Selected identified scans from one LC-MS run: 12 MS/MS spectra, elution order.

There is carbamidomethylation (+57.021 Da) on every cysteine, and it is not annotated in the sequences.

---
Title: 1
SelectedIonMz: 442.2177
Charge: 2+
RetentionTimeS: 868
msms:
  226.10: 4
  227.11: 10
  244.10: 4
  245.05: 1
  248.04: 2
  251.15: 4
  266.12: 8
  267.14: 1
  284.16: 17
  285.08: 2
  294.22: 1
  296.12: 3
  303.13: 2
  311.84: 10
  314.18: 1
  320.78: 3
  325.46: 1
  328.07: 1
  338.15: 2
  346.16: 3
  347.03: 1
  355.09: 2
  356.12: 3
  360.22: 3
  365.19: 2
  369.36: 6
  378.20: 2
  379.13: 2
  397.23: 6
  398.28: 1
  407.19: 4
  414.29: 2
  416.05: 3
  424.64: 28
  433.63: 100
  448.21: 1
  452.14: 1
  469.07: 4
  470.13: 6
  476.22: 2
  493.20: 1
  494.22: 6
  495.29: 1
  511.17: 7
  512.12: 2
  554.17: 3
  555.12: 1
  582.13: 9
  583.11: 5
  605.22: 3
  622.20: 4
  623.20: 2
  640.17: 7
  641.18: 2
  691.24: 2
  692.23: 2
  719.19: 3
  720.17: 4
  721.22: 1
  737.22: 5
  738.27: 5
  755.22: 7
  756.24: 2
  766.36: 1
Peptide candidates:
* QDENLHK (0.99)
PTMs: none | Molecular formula: C36H58N12O14 | Calculated monoisotopic mass: 882.4195 Da | Intensity explained: 39% | Protein: Biotin carboxyl carrier protein of acetyl-CoA carboxylase (accB, P49786) | Residues: 77-83 | Order not fixed by the main ion series: H6-K7
What each peak is:
- 226.10: b2-H2O
- 227.11: b2-NH3
- 244.10: b2
- 266.12: y2-H2O
- 284.16: y2
- 311.84: y5-H2O^2+
- 356.12: b3-NH3
- 397.23: y3
- 398.28: y3 iso1
- 469.07: b4-H2O
- 470.13: b4-NH3
- 494.22: y4-NH3
- 495.29: y4-NH3 iso1
- 511.17: y4
- 512.12: y4 iso1
- 582.13: b5-H2O
- 622.20: y5-H2O
- 640.17: y5
- 641.18: y5 iso1
- 719.19: b6-H2O
- 720.17: b6-NH3
- 721.22: b6-NH3 iso1
- 738.27: y6-NH3
- 755.22: y6
- 756.24: y6 iso1

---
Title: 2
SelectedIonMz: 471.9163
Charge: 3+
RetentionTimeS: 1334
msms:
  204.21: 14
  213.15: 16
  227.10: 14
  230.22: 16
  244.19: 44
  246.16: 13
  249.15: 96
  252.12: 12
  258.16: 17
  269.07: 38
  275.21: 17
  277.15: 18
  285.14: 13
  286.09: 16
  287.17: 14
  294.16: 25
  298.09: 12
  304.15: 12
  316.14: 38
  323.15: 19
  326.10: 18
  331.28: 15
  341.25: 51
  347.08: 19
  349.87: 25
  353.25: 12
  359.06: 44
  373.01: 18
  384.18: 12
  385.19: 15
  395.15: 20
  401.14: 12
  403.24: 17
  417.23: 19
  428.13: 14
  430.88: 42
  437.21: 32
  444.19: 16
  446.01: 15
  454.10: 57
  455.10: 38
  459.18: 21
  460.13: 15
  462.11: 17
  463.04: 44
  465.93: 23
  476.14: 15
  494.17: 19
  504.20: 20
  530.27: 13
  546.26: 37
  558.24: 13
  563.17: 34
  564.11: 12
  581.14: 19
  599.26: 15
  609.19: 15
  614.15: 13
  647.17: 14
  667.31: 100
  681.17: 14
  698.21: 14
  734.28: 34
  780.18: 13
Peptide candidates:
* GHVTVSVSTSGASPK (0.99)
PTMs: none | Molecular formula: C59H100N18O22 | Calculated monoisotopic mass: 1412.7260 Da | Intensity explained: 18% | Protein: Precorrin-2 dehydrogenase (sirC, O34813) | Residues: 117-131 | Order not fixed by the main ion series: G1-V3, S8-T9, G11-A12, P14-K15
What each peak is:
- 227.10: y2-NH3
- 244.19: y2
- 294.16: b3
- 331.28: y3
- 384.18: b8^2+ or y4-H2O
- 385.19: y4-NH3
- 395.15: b4
- 417.23: y9^2+
- 459.18: y5
- 494.17: b5
- 546.26: y6
- 734.28: y8

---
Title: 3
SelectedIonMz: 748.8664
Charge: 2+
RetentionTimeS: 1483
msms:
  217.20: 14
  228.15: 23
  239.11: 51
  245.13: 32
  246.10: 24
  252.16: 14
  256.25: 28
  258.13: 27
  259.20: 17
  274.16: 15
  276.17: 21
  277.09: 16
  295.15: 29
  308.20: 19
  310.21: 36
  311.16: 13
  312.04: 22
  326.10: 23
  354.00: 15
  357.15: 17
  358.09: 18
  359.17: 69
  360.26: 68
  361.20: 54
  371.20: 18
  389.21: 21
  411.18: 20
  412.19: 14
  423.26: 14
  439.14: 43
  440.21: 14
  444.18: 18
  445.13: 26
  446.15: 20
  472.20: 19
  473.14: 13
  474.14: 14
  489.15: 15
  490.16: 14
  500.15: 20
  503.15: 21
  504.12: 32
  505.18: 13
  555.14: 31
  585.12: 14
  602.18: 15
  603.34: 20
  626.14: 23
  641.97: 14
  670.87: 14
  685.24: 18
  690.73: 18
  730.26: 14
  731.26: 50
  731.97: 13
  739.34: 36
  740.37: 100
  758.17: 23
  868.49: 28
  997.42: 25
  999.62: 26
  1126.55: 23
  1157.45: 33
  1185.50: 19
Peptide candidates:
* VRDEEELAGWHR (0.99)
PTMs: none | Molecular formula: C64H97N21O21 | Calculated monoisotopic mass: 1495.7168 Da | Intensity explained: 27% | Protein: Putative ring-cleaving dioxygenase MhqA (mhqA, O34689) | Residues: 231-242 | Order not fixed by the main ion series: V1-R2, G9-W10, H11-R12
What each peak is:
- 228.15: a2
- 239.11: b2-NH3
- 256.25: b2
- 295.15: y2-NH3
- 312.04: y2
- 354.00: b3-NH3
- 371.20: b3
- 472.20: a4
- 500.15: b4
- 555.14: y4
- 626.14: y5
- 739.34: y6
- 758.17: b6
- 868.49: y7
- 997.42: y8
- 1126.55: y9
- 1185.50: b10

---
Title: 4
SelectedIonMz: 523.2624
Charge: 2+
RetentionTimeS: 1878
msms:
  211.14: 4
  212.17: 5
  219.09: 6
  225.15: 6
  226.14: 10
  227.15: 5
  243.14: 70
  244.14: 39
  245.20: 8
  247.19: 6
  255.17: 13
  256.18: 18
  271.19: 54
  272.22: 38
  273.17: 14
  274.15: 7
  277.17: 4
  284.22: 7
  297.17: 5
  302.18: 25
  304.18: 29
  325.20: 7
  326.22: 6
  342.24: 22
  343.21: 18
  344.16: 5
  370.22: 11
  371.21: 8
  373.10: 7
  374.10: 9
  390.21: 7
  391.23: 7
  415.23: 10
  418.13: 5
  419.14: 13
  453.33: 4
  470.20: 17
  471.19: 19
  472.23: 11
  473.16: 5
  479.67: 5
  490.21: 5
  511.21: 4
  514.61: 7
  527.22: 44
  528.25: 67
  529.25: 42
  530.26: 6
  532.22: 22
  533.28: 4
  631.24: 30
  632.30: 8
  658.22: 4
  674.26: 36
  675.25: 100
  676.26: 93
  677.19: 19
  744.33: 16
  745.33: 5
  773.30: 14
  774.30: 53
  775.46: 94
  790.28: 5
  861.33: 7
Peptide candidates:
* DGELVLDER (0.90)
PTMs: none | Molecular formula: C43H72N12O18 | Calculated monoisotopic mass: 1044.5088 Da | Intensity explained: 13% | Protein: Uncharacterized ABC transporter ATP-binding protein YvrO (yvrO, O34979) | Residues: 215-223 | Order not fixed by the main ion series: D1-E3, E8-R9
What each peak is:
- 302.18: b3
- 304.18: y2
- 415.23: b4
- 419.14: y3
- 532.22: y4
- 533.28: y4 iso1
- 631.24: y5
- 632.30: y5 iso1
- 744.33: y6
- 745.33: y6 iso1

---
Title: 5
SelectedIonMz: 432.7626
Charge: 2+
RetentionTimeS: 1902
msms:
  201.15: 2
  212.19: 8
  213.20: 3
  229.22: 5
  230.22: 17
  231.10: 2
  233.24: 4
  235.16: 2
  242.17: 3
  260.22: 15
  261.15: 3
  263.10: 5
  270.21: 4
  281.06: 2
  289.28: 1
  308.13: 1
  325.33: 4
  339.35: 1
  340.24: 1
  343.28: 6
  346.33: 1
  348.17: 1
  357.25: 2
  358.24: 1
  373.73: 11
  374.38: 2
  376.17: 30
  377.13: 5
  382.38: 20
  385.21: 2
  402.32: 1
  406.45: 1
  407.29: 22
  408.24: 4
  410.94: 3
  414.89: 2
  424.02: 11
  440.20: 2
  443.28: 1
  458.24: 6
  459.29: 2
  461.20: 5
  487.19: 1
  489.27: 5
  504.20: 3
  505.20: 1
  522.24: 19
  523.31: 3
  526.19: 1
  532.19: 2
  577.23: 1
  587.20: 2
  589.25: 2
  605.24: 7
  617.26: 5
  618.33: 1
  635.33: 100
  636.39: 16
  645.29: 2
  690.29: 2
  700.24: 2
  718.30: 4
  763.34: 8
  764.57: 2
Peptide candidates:
* TKLDFLK (0.99)
PTMs: none | Molecular formula: C41H69N9O11 | Calculated monoisotopic mass: 863.5117 Da | Intensity explained: 69% | Protein: 3-methyl-2-oxobutanoate hydroxymethyltransferase (panB, P52996) | Residues: 3-9 | Order not fixed by the main ion series: none
What each peak is:
- 212.19: b2-H2O
- 230.22: b2
- 242.17: y2-H2O
- 260.22: y2
- 325.33: b3-H2O
- 343.28: b3
- 382.38: y6^2+
- 407.29: y3
- 408.24: y3 iso1
- 424.02: precursor-H2O^2+
- 458.24: b4
- 459.29: b4 iso1
- 504.20: y4-H2O
- 522.24: y4
- 523.31: y4 iso1
- 605.24: b5
- 617.26: y5-H2O
- 635.33: y5
- 636.39: y5 iso1
- 718.30: b6
- 763.34: y6

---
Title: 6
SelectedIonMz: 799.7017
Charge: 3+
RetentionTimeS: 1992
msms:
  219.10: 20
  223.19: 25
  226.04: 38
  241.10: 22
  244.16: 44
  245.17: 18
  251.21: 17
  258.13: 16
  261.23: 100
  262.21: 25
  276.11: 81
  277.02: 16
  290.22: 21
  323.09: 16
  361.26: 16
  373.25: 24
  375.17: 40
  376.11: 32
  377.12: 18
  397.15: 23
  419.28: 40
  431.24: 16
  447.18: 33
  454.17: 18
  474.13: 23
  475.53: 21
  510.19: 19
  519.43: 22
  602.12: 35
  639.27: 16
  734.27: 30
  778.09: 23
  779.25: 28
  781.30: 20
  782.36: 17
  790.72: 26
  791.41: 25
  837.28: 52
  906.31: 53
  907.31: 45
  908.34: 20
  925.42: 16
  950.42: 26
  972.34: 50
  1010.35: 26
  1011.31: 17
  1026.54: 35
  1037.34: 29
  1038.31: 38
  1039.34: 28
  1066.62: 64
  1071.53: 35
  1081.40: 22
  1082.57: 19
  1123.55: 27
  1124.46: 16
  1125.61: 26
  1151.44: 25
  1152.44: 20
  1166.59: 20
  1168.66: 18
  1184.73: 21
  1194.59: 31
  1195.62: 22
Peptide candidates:
* RHEAEVDLMIHCGDSELETR (0.90)
PTMs: only the fixed ones | Molecular formula: C97H157N31O36S2 | Calculated monoisotopic mass: 2396.0849 Da | Intensity explained: 25% | Protein: Probable metallophosphoesterase YsnB (ysnB, P94559) | Residues: 22-41 | Order not fixed by the main ion series: R1-D7, H11-C12, G13-D14, S15-E18, T19-R20
What each peak is:
- 258.13: y2-H2O
- 276.11: y2
- 419.28: b7^2+
- 602.12: y10^2+
- 734.27: y6
- 781.30: y13^2+
- 837.28: b7
- 906.31: y8
- 950.42: b8
- 1081.40: b9
- 1082.57: b9 iso1
- 1194.59: b10
- 1195.62: b10 iso1

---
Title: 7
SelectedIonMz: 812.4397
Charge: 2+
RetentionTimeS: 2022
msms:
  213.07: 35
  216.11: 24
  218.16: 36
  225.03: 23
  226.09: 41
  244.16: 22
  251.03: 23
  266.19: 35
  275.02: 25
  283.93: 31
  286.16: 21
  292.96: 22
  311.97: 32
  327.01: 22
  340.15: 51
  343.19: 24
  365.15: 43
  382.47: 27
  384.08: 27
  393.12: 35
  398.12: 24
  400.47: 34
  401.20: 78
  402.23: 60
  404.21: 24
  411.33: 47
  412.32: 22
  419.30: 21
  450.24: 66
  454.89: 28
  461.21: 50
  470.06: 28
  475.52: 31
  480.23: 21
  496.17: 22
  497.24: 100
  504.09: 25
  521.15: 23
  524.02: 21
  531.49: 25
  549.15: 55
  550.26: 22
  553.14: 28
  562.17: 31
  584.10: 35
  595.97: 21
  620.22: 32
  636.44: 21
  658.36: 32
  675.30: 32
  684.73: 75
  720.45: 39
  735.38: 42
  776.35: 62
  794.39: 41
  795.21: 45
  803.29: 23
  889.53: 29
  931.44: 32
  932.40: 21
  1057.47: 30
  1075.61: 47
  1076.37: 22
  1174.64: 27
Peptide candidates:
* LAAHGVADITLTGGEAK (0.99)
PTMs: none | Molecular formula: C70H118N20O24 | Calculated monoisotopic mass: 1622.8628 Da | Intensity explained: 32% | Protein: Sporulation killing factor maturation protein SkfB (skfB, O31423) | Residues: 148-164 | Order not fixed by the main ion series: L1-A2, A3-H4, G14-E15, A16-K17
What each peak is:
- 218.16: y2
- 393.12: b4
- 404.21: y4
- 450.24: b5
- 461.21: y5
- 549.15: b6
- 550.26: b6 iso1
- 562.17: y6
- 620.22: b7
- 675.30: y7
- 720.45: y15^2+
- 735.38: b8
- 776.35: y8
- 803.29: precursor-H2O^2+
- 889.53: y9
- 931.44: b10-H2O
- 932.40: b10-H2O iso1
- 1075.61: y11
- 1174.64: y12

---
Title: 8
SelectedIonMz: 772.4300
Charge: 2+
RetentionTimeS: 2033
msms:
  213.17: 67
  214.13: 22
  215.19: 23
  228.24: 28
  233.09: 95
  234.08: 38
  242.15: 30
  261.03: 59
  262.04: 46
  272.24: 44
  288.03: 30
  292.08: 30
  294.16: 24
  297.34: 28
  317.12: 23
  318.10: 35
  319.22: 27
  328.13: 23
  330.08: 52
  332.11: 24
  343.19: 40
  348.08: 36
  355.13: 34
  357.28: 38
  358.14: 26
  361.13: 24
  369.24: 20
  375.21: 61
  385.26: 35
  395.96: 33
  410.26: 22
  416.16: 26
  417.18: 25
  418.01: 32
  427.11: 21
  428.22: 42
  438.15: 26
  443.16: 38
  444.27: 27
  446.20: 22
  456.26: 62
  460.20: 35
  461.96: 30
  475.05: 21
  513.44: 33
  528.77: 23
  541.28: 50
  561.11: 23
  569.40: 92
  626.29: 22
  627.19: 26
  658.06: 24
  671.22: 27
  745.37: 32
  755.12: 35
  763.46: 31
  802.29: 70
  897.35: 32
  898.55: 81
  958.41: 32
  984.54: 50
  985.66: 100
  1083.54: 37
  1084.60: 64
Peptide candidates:
* M[Oxidation]ISIVSPESAPIKR (0.99)
PTMs: oxidation on M1 | Molecular formula: C67H118N18O21S | Calculated monoisotopic mass: 1542.8440 Da | Intensity explained: 21% | Protein: Extracellular matrix regulatory protein A (remA, Q7WY72) | Residues: 19-32 | Order not fixed by the main ion series: M1-I2, P7-E8, S9-A10, I12-R14
What each peak is:
- 233.09: a2
- 261.03: b2
- 330.08: b3-H2O
- 348.08: b3
- 416.16: y3
- 443.16: b4-H2O
- 513.44: y4
- 671.22: y6
- 763.46: precursor-H2O^2+
- 897.35: y8
- 984.54: y9
- 1083.54: y10

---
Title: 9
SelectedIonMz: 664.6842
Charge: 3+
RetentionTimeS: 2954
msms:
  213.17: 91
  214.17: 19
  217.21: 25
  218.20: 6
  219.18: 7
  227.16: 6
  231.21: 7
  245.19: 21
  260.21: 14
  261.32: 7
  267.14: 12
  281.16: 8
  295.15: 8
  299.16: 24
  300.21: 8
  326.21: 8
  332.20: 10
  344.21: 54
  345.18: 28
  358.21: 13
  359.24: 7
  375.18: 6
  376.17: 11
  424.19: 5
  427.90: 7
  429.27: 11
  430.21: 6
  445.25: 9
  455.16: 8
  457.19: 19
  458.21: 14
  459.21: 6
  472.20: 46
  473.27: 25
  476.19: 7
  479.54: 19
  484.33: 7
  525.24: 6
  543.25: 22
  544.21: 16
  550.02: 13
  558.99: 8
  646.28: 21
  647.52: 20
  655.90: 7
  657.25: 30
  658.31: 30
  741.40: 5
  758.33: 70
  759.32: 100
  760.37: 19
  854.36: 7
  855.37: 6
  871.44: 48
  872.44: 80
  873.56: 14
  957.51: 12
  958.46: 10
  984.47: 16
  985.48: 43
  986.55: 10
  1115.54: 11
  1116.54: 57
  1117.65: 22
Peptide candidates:
* VIYMETPSNPTLGITDIK (0.99)
PTMs: none | Molecular formula: C89H146N20O29S | Calculated monoisotopic mass: 1991.0285 Da | Intensity explained: 25% | Protein: Cystathionine beta-lyase MetC (metC, O31632) | Residues: 142-159 | Order not fixed by the main ion series: V1-I2, M4-N9, P10-T11, I17-K18
What each peak is:
- 213.17: b2
- 260.21: y2
- 295.15: y5^2+
- 358.21: b3-H2O or y3-NH3
- 375.18: y3
- 376.17: b3
- 476.19: y4
- 479.54: y9^2+
- 646.28: y6
- 741.40: y7-H2O
- 759.32: y7
- 760.37: y7 iso1
- 957.51: y9

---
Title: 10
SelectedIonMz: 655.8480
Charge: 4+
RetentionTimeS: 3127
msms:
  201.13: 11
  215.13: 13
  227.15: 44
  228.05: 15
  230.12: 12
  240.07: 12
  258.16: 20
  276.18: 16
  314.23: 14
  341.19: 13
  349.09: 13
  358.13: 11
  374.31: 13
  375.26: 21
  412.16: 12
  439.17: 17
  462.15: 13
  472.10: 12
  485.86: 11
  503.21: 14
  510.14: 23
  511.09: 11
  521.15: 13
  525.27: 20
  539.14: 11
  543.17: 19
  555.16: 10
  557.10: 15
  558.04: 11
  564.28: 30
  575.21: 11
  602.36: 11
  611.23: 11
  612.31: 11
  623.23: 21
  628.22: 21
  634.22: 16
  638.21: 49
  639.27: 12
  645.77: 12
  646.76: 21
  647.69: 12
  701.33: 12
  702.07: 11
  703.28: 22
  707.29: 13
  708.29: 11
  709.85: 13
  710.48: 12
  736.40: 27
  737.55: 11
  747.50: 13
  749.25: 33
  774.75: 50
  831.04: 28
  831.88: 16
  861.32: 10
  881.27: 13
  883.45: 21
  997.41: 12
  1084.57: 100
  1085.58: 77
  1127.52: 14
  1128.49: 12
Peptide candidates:
* TQQYLLNVLEQYPQDRIEIEK (0.99)
PTMs: none | Molecular formula: C117H186N30O38 | Calculated monoisotopic mass: 2619.3544 Da | Intensity explained: 25% | Protein: N-acetyldiaminopimelate deacetylase (ykuR, O34916) | Residues: 26-46 | Order not fixed by the main ion series: T1-Q2, L6-N7, P13-I19, E20-K21
What each peak is:
- 230.12: b2
- 258.16: y2-H2O
- 276.18: y2
- 341.19: b3-NH3
- 358.13: b3
- 503.21: b4-H2O
- 521.15: b4
- 634.22: b5
- 645.77: y10^2+
- 709.85: y11^2+
- 747.50: b6 or b12^2+
- 749.25: y18-H2O^3+
- 774.75: y12^2+
- 831.04: y13^2+
- 861.32: b7
- 1127.52: y9
- 1128.49: y9 iso1

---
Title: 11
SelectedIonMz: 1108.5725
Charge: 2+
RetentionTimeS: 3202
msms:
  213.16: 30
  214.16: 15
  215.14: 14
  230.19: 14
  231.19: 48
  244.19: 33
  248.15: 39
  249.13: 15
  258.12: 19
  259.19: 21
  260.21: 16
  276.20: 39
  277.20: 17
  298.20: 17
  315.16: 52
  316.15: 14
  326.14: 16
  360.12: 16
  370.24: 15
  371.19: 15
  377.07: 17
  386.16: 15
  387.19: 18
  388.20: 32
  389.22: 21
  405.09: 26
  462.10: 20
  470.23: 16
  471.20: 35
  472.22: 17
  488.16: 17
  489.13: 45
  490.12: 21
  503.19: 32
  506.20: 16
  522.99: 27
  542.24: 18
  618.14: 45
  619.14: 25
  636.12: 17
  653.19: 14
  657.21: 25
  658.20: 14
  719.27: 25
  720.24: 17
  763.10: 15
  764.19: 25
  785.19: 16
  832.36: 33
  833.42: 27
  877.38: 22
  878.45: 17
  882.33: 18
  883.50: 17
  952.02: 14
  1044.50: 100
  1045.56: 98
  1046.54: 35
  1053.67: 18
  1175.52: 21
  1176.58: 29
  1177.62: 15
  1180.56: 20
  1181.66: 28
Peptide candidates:
* WQFAYQLVQAVQQHNLSR (0.90)
PTMs: none | Molecular formula: C101H150N30O27 | Calculated monoisotopic mass: 2215.1287 Da | Intensity explained: 11% | Protein: ESX secretion system protein YukC (yukC, P71070) | Residues: 87-104 | Order not fixed by the main ion series: W1-Q2, A4-V8, Q9-V11, Q12-H14, N15-R18
What each peak is:
- 298.20: b2-NH3
- 315.16: b2
- 462.10: b3
- 489.13: y4
- 882.33: y7
- 1180.56: y10

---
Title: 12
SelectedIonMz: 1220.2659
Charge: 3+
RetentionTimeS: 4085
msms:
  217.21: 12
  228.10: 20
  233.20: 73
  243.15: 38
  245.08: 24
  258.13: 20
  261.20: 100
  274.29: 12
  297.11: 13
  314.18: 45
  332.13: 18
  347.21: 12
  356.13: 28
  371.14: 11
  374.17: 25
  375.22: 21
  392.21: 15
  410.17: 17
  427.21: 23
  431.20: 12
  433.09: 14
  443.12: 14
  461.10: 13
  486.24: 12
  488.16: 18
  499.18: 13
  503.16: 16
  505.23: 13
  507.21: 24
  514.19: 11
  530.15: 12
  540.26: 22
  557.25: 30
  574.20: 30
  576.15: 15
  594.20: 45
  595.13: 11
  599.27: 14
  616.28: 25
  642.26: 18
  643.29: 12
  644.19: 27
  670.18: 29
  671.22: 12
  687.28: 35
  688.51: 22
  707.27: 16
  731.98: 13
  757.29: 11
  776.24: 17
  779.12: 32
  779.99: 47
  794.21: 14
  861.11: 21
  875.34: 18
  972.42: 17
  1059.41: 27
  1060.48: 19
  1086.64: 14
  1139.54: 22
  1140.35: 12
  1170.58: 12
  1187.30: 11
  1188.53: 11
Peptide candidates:
* IFLNQAPFSFDLSVMDLYPCLQSGGTLHCVTK (0.90)
PTMs: only the fixed ones | Molecular formula: C165H252N40O48S3 | Calculated monoisotopic mass: 3657.7670 Da | Intensity explained: 39% | Protein: D-alanine--D-alanyl carrier protein ligase (dltA, P39581) | Residues: 186-217 | Order not fixed by the main ion series: I1-F2, P7-L21, G24-T26, V30-K32
What each peak is:
- 233.20: a2
- 243.15: b2-H2O
- 261.20: b2
- 347.21: y3
- 356.13: b3-H2O
- 374.17: b3
- 488.16: b4
- 507.21: y4
- 594.20: y11^2+
- 599.27: b5-NH3
- 616.28: b5
- 644.19: y5
- 687.28: b6
- 757.29: y6
- 972.42: y9
- 1059.41: y10
- 1060.48: y10 iso1

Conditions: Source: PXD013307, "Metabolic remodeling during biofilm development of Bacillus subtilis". The sample was taken from Bacillus subtilis subsp. subtilis NCIB 3610 = ATCC 6051 = DSM 10. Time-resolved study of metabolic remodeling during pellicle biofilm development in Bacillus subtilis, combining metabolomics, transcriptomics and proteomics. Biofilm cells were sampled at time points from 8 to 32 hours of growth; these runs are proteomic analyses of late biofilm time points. Conditions of this sample: strain: NCIB 3610; material: pellicle biofilm cells; time: 28 h. Protein cleavage by trypsin. The fragmentation method was HCD. Expect fragment mass errors of up to 0.5 m/z.